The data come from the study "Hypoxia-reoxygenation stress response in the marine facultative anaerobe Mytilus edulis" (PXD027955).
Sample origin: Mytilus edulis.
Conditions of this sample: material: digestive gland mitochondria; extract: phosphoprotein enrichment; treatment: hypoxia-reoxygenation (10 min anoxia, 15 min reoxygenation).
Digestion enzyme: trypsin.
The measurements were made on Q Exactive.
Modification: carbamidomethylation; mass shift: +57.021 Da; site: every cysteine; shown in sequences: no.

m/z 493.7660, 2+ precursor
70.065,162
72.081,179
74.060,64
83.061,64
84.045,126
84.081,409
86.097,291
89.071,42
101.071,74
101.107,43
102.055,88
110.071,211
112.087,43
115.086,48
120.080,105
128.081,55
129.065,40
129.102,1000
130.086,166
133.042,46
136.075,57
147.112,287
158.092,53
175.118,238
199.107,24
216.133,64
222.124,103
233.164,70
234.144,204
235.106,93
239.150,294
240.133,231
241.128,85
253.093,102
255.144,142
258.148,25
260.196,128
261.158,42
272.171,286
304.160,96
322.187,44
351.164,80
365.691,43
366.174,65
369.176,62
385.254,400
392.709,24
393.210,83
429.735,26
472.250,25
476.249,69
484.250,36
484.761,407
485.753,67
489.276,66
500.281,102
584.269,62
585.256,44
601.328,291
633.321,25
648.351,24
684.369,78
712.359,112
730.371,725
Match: QKETDIPR (prob. 99%)
Elemental formula: C41H71N13O15
Precursor error: -1.8 ppm
Share of listed intensity explained: 54%
Protein: COX15 (MEDL_57111, A0A8S3UUY7)
Position in protein: 227-234
Taxon: Mytilus edulis
Order taken from the database: none
Annotation: {"70.065": "Imm-P", "74.060": "Imm-T", "84.045": "Imm-E-H2O", "84.081": "Imm-K-NH3", "86.097": "Imm-L/I", "101.071": "a(1)", "101.107": "Imm-K", "102.055": "Imm-E", "112.087": "Imm-R-NH3", "158.092": "y(1)-NH3", "175.118": "y(1)", "239.150": "b(2)-H2O", "240.133": "b(2)-NH3", "255.144": "y(2)-NH3", "272.171": "y(2)", "365.691": "y(6)++", "369.176": "b(3)-NH3", "385.254": "y(3)", "429.735": "y(7)++", "484.761": "p-H2O++", "500.281": "y(4)", "584.269": "b(5)-H2O", "601.328": "y(5)", "712.359": "y(6)-H2O", "730.371": "y(6)"}